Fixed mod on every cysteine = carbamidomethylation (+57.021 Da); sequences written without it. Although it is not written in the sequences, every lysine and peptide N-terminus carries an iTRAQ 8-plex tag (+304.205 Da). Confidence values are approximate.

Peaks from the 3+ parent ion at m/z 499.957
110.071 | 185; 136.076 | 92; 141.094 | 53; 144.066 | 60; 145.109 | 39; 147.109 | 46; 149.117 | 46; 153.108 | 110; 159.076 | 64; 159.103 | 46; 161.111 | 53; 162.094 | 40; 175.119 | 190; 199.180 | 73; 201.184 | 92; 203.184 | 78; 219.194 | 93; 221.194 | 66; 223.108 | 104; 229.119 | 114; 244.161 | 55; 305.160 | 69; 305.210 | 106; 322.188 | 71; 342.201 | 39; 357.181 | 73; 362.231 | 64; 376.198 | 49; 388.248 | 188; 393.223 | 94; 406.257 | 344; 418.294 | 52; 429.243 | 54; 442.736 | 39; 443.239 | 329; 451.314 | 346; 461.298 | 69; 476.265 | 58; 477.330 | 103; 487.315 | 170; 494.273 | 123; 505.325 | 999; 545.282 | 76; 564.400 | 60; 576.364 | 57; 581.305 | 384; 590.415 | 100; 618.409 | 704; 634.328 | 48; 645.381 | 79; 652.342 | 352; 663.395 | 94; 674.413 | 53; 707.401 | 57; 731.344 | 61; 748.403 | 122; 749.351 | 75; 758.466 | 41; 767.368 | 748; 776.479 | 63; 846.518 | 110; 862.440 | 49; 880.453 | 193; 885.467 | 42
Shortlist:
1. TVLIDASTAFR: confident, 99%
Mods: only the fixed ones
Elemental formula: C60[13C]7H112N17[15N]O20
Calculated mass: 1496.8505 Da
Share of listed intensity explained: 62%
Source protein: Semialdehyde dehydrogenase NAD-binding domain-containing protein (PHATR_36913, B5Y408)
Residues the ladder does not order: none
Peaks accounted for:
505.325 b2
767.368 y7
618.409 b3
581.305 y5
652.342 y6
406.257 b1
880.453 y8
175.119 y1
487.315 b2-H2O
494.273 y4
229.119 internal-ID
846.518 b5
305.210 tag ion
477.330 a2
590.415 a3
393.223 y3
749.351 y7-H2O
322.188 y2
305.160 y2-NH3
159.076 internal-AS
476.265 y4-H2O
862.440 y8-H2O
376.198 y3-NH3
634.328 y6-H2O
342.201 internal-LID

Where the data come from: Species sampled: Phaeodactylum tricornutum. Digestion protease: trypsin. Analysis was carried out on LTQ Orbitrap Velos.